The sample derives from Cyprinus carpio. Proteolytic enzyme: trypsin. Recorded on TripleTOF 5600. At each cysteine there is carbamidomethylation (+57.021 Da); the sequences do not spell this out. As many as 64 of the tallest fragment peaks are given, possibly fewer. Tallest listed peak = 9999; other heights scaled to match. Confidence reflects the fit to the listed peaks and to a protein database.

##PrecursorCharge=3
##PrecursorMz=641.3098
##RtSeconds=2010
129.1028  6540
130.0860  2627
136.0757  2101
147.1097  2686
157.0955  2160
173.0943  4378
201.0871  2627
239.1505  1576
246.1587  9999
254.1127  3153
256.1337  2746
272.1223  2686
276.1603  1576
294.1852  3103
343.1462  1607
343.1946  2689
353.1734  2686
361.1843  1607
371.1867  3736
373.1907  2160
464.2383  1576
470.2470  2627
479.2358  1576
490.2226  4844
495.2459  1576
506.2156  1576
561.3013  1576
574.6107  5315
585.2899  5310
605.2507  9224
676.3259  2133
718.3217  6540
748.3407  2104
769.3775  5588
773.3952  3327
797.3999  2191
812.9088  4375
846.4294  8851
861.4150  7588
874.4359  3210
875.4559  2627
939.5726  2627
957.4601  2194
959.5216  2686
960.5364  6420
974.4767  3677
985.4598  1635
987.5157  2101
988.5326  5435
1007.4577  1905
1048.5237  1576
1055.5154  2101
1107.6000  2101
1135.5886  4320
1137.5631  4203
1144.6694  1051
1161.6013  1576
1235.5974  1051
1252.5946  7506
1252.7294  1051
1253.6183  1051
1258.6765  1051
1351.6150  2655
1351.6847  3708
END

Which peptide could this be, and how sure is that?
1) AEPSSVVDYQKIDEDAR 0.99

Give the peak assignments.
246.1587 → y2
605.2507 → y5
846.4294 → y7
861.4150 → y15^2
1252.5946 → y10
769.3775 → y13^2
585.2899 → PSSVVD internal
490.2226 → y4
173.0943 → a2
812.9088 → y14^2
1137.5631 → y9
974.4767 → y8
254.1127 → PSS-H2O internal
272.1223 → PSS internal
201.0871 → b2
957.4601 → y8-NH3
676.3259 → y11^2
136.0757 → imm Y
361.1843 → y3
479.2358 → y8-NH3^2